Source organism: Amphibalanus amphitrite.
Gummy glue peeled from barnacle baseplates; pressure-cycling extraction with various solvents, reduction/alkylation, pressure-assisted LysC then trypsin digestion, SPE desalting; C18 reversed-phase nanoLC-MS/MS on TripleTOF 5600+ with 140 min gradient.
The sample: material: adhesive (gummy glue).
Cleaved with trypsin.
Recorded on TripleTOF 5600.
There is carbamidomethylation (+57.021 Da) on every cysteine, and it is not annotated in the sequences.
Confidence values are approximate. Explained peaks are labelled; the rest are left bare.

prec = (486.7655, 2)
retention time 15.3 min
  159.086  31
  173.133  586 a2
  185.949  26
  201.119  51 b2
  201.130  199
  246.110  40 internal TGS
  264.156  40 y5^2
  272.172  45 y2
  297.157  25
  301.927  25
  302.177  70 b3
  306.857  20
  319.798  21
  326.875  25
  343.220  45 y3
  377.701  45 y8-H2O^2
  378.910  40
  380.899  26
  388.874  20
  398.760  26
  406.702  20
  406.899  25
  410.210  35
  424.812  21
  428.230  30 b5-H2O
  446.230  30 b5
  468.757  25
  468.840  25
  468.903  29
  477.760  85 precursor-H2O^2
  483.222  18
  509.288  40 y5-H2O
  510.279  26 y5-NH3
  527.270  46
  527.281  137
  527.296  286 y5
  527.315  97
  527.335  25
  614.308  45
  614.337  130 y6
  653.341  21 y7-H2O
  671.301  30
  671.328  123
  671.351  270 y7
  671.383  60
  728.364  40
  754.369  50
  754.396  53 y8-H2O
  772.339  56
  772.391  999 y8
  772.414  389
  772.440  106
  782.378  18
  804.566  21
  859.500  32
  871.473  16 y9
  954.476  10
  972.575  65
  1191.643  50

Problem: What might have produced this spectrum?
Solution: TVTGSPSAPR [99%]

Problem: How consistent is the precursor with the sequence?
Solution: The calculated value is m/z 486.7591, and the resulting error is +13.2 ppm.

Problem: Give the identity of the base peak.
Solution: For m/z 772.391, the assignment is y8: the last 8 residues (TGSPSAPR), charge 1+.

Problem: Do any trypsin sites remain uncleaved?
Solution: No missed sites.

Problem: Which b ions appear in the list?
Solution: b2, b3 and b5.